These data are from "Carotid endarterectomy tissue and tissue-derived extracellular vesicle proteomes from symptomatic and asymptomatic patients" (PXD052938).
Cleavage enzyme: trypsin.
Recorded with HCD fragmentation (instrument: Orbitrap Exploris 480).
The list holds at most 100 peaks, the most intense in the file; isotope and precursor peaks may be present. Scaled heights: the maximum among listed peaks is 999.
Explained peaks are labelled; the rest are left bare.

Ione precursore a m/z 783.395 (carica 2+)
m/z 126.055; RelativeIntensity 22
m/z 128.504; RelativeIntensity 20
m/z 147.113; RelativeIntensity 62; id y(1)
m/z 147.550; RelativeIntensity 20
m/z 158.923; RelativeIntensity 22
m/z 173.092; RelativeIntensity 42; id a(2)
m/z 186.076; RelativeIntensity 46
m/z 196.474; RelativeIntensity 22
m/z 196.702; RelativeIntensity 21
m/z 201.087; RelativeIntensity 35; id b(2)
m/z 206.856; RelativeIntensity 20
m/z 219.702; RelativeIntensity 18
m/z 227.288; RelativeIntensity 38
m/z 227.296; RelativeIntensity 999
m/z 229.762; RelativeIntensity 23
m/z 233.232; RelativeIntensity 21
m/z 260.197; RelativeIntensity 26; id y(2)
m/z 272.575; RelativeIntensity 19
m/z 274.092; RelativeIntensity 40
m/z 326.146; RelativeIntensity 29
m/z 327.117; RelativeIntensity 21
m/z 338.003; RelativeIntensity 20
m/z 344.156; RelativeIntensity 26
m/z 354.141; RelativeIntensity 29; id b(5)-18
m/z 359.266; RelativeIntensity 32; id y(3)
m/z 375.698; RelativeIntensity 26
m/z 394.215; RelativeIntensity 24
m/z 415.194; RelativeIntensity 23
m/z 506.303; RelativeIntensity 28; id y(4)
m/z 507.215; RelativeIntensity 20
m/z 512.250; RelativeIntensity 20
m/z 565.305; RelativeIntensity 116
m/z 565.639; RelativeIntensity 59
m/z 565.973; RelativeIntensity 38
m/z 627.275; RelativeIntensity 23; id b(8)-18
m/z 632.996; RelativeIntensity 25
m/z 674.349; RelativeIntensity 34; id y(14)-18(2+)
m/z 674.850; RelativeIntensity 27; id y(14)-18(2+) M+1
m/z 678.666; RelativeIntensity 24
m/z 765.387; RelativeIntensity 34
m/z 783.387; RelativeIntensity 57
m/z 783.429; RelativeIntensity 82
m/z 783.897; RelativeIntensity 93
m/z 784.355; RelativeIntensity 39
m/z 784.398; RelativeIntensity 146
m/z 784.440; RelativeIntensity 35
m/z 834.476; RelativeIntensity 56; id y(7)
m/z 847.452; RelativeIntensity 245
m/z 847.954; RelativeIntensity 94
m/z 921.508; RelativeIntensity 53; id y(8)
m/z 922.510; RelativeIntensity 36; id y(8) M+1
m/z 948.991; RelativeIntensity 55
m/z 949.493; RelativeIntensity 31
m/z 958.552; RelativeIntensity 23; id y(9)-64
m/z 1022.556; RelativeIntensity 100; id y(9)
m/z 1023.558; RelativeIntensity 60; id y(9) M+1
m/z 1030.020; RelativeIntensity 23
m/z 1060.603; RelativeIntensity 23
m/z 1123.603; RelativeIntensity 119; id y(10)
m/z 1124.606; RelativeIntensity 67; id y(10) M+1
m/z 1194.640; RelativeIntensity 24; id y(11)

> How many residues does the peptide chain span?
Length: 16 residues.

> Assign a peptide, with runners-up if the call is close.
AEGGGATTSTQVM(+15.99)VIK
Conf.: firm, 99%

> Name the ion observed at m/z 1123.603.
m/z 1123.603: y(10), the last 10 residues (TTSTQVMVIK), charge 1+.

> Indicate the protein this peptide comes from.
Methyl-CpG-binding protein 2 (MECP2, P51608), residues 234 to 249.